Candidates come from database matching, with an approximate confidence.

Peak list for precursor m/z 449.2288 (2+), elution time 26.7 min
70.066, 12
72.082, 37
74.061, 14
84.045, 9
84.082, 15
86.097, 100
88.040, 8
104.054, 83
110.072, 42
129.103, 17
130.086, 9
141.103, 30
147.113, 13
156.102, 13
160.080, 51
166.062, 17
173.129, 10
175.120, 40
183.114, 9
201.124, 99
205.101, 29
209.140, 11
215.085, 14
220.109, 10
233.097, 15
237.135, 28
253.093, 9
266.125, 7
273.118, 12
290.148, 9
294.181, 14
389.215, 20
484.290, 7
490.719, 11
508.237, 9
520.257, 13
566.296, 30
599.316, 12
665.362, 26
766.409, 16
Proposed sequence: MTVGNTFK
How sure: high, 99%
PTMs: none
Chemical formula: C39H64N10O12S
Precursor error: +0.5 ppm
Matched intensity: 37%
Backbone bonds with an ion: 5 of 7
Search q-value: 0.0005
Observed mass: 896.443 Da
Residues whose order the peaks leave open: G4-T6
Assigned peaks:
imm(V)	72.08
imm(T)	74.06
imm(K-NH3)	84.08
imm(M)	104.05
y_1-H2O	129.10
y_1-NH3	130.09
y_1	147.11
a_2	205.10
b_2-H2O	215.09
b_2	233.10
int(GNT)	273.12
y_2	294.18
y_5	566.30
y_6	665.36
y_7	766.41

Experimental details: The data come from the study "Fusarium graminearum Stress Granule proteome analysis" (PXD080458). Material from Fusarium graminearum was analysed. Sample details: extract: stress granule-enriched fraction. The digesting enzyme was trypsin. Acquisition instrument: Q Exactive.